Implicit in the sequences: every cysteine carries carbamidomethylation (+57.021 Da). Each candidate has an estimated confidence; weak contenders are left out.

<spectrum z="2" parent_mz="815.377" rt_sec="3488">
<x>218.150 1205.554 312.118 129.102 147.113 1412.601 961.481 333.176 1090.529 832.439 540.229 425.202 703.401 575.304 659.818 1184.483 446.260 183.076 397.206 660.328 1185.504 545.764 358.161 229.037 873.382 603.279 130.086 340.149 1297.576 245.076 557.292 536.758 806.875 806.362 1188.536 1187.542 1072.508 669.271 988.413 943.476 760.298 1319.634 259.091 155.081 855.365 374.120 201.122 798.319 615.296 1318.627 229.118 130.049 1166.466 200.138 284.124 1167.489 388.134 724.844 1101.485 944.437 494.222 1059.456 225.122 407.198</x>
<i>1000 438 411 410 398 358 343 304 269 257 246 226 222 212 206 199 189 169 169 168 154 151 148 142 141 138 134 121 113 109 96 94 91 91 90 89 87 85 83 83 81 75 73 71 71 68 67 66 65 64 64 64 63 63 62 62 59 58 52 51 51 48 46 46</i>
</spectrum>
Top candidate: (-17.03)-QAELDEEEKEIDAK
Probability correct: 99%
Modified residues: cyclisation to pyroglutamate on the N-terminus
Intensity explained: 84%
Bond coverage: 12 of 13
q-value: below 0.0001
Stretches of unproven order: Q1-A2
Interpreted peaks:
129.102: y1-H2O
130.086: y1-NH3
147.113: y1
155.081: a2
183.076: b2
200.138: y2-H2O
201.122: y2-NH3
218.150: y2
229.118: int LD
245.076: int DE
259.091: int EE
284.124: a3
312.118: b3
333.176: y3
340.149: int ELD-H2O
358.161: int ELD
374.120: int DEE
388.134: int EEE
397.206: a4
425.202: b4
446.260: y4
536.758: y9-H2O 2+
540.229: b5
545.764: y9 2+
557.292: y5-H2O
575.304: y5
603.279: y10 2+
659.818: y11 2+
669.271: b6
703.401: y6
798.319: b7
832.439: y7
943.476: y8-H2O
961.481: y8
1072.508: y9-H2O
1090.529: y9
1184.483: b10
1187.542: y10-H2O
1188.536: y10-H2O isotope
1205.554: y10
1297.576: b11
1318.627: y11
1319.634: y11 isotope
1412.601: b12

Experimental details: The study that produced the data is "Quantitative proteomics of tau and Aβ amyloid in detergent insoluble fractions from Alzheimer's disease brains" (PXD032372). Sample from Homo sapiens. Conditions of this sample: material: frontal cortex; clinical group: Alzheimer's disease. The peptides come from proteins digested with trypsin. The spectra come from Orbitrap Eclipse, and fragmentation was by HCD.